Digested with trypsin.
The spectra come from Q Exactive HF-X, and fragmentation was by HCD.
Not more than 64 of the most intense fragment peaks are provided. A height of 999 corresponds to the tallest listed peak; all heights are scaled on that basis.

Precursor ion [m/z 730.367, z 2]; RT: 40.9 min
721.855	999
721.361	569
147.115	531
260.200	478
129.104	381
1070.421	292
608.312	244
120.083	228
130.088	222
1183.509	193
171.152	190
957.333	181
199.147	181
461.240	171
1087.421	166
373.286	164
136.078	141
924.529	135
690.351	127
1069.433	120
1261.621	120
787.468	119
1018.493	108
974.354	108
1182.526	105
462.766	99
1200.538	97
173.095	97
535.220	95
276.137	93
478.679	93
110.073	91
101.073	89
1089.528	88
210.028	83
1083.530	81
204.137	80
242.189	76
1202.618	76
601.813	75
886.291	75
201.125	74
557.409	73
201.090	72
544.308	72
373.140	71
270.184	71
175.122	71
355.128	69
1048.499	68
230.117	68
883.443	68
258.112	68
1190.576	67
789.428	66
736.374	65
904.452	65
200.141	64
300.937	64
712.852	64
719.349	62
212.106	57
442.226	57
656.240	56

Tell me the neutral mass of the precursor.
The calculation (m/z − 1.00728) × 2 returns 1458.719 Da.

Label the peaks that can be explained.
y1 +K (147.115), y2 +L (260.200), y3 +I (373.286), y5 +AI (557.409), y7 +DD (787.468), y8 +H (924.529), y8^2 (462.766), y10 +DY (1202.618), y10^2 (601.813), b2 +QE (258.112), b3 +D (373.140), b8 (974.354), b10 +II (1200.538), y1-18 (129.104), y1-17 (130.088), y2-18 (242.189), b3-18 (355.128), b5-17 (656.240), b7-17 (886.291), b8-17 (957.333), b8-18^2 (478.679), b9-18 (1069.433), b9-17 (1070.421), b9-18^2 (535.220), b10-18 (1182.526), b10-17 (1183.509), a1 (101.073), a2 (230.117), precursor-18^2 (721.361), precursor-17^2 (721.855), Imm-H (110.073), Imm-Y (136.078)

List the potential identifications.
QEDYHDDAIILK
Probability correct: 99%
Other contenders: none in contention